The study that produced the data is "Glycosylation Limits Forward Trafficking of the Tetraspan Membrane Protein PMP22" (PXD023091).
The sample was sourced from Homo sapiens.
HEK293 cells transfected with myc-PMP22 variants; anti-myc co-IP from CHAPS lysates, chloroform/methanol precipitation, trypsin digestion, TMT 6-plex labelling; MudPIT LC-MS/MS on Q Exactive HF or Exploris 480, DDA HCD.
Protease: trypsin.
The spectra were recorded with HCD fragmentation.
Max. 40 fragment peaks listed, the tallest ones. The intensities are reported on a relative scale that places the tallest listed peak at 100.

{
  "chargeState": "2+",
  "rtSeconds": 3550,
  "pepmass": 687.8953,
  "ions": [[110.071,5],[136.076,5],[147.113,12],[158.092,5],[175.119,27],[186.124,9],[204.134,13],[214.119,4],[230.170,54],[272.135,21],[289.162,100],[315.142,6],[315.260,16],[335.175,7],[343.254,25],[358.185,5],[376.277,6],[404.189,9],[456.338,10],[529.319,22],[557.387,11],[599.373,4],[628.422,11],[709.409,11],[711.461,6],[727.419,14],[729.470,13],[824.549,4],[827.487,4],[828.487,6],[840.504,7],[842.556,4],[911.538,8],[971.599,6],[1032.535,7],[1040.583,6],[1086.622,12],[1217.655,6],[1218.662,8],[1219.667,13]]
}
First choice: (tmt)-ILTATIEN(deam)NR 99%
Chemical formula: C56[13C]4H104N15[15N]O20
Error: +3.1 ppm
Protein match: Keratin, type I cytoskeletal 13 (KRT13, P13646)
Measured neutral mass: 1373.776 Da
Identified fragments: 158.092 y1-NH3, 175.119 y1, 230.170 tag ion, 272.135 y2-NH3, 289.162 y2, 315.260 a1, 343.254 b1, 404.189 y3, 456.338 b2, 557.387 b3, 628.422 b4, 711.461 b5-H2O, 729.470 b5, 824.549 b6-H2O, 842.556 b6, 971.599 b7, 1032.535 y9, 1086.622 b8